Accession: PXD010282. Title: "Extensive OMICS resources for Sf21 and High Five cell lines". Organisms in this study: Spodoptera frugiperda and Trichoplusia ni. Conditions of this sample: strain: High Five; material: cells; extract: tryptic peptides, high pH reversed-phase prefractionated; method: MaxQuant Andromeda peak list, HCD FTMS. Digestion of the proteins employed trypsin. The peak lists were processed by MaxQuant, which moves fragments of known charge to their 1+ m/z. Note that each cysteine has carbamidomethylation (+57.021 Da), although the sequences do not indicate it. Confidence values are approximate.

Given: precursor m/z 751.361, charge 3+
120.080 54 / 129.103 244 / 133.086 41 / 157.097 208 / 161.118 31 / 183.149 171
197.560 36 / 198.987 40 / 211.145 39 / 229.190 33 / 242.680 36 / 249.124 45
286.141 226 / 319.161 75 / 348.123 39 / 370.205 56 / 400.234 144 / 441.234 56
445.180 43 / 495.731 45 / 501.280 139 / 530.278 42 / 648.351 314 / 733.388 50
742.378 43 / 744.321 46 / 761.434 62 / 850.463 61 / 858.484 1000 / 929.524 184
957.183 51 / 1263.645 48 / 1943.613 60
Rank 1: GVEFPMTDLDAM(+15.99)APIFTPQR
Conf.: leaning, 65%
Alternatives: GVEFPM(+15.99)TDLDAMAPIFTPQR - doubtful, 25%
Localization is not certain.
Neutral mass: 2251.061 Da
Fragment annotation for the leading candidate:
120.080 54 imm(F) / 129.103 244 a2 / 133.086 41 n/a / 157.097 208 b2 / 161.118 31 n/a / 183.149 171 internal PI-CO
197.560 36 n/a / 198.987 40 n/a / 211.145 39 internal PI / 229.190 33 n/a / 242.680 36 n/a / 249.124 45 internal FT
286.141 226 b3 / 319.161 75 n/a / 348.123 39 internal MTD / 370.205 56 n/a / 400.234 144 y3 / 441.234 56 n/a
445.180 43 internal PMTD / 495.731 45 n/a / 501.280 139 y4 / 530.278 42 n/a / 648.351 314 y5 / 733.388 50 n/a
742.378 43 n/a / 744.321 46 n/a / 761.434 62 y6 / 850.463 61 n/a / 858.484 1000 y7 / 929.524 184 y8
957.183 51 n/a / 1263.645 48 n/a / 1943.613 60 n/a